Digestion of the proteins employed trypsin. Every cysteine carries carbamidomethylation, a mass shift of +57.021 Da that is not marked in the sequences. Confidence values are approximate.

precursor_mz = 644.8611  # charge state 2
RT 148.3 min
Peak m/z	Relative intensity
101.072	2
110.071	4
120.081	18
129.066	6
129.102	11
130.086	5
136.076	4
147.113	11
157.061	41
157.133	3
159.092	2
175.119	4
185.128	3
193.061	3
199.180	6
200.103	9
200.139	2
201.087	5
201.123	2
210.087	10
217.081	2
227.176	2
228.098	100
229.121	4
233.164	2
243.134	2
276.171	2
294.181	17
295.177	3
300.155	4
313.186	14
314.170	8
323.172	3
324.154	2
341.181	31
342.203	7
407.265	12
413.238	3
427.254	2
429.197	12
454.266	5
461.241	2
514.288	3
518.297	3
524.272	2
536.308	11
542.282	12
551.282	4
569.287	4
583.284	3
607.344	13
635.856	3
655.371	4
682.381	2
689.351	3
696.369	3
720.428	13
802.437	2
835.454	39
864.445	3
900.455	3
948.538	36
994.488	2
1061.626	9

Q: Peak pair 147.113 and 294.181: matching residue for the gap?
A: Difference 147.068, in line with phenylalanine (F) (residue mass 147.068).

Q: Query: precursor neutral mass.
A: 1287.708 Da = 2 × (m/z − 1.00728).

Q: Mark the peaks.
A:
  147.113 y1 +K
  294.181 y2 +F
  407.265 y3 +L
  536.308 y4 +E
  607.344 y5 +A
  720.428 y6 +I
  835.454 y7 +D
  948.538 y8 +L
  1061.626 y9 +L
  157.061 b1 +(fo)-Q
  228.098 b2 +A
  341.181 b3 +L
  454.266 b4 +L
  569.287 b5 +D
  682.381 b6 +I
  129.102 y1-H2O
  130.086 y1-NH3
  276.171 y2-H2O
  518.297 y4-H2O
  210.087 b2-H2O
  323.172 b3-H2O
  324.154 b3-NH3
  551.282 b5-H2O
  864.445 b8-H2O
  129.066 a1
  200.103 a2
  313.186 a3
  635.856 p-H2O 2+
  157.133 internal AL-CO
  185.128 internal AL
  199.180 internal LL-CO
  201.087 internal AE
  227.176 internal LL
  243.134 internal EL
  300.155 internal DIA
  314.170 internal IAE
  342.203 internal LLD
  413.238 internal ALLD
  427.254 internal IAEL
  429.197 internal DIAE
  461.241 internal AELF
  101.072 Imm-Q
  120.081 Imm-F

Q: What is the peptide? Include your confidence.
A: {"(fo)-QALLDIAELFK": "fairly high"}

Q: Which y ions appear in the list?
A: y1, y2, y3, y4, y5, y6, y7, y8 and y9.

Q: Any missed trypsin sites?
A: It has none.

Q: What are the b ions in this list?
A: b1, b2, b3, b4, b5 and b6.